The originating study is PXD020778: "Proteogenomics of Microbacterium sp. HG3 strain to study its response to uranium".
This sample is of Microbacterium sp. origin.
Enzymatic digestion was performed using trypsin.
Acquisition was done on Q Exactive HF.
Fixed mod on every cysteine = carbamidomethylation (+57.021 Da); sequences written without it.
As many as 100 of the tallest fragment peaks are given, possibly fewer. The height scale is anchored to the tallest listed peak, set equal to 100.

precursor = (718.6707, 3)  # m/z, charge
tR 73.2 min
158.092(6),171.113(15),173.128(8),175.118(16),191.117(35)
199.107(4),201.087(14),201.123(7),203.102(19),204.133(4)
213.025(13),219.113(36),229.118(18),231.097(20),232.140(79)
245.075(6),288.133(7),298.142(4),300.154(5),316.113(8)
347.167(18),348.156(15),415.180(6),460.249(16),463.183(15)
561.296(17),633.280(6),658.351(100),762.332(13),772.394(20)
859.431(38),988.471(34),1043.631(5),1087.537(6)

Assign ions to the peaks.
658.351 is y6, 232.140 is y2, 859.431 is y8, 219.113 is b2, 191.117 is a2, 988.471 is y9, 772.394 is y7, 347.167 is y3, 229.118 is internal VE, 561.296 is y5, 175.118 is y1, 460.249 is y4, 348.156 is b3, 171.113 is internal VA, 463.183 is b4, 201.087 is internal AE, 762.332 is b7, 316.113 is internal AED, 173.128 is internal TV-CO, 201.123 is internal TV, 1087.537 is y10, 245.075 is internal ED, 158.092 is y1-NH3, 633.280 is b6, 415.180 is internal AEDV, 300.154 is internal VAE, 199.107 is internal PT

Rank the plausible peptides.
* FAEDVAEFGTVESNPTIDGR | 99%

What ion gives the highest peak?
The peak at m/z 658.351 belongs to y6, i.e. the last 6 residues (PTIDGR), charge 1+.

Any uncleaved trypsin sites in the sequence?
None present.

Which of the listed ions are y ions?
y1, y2, y3, y4, y5, y6, y7, y8, y9 and y10.

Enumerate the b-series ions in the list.
b2, b3, b4, b6 and b7.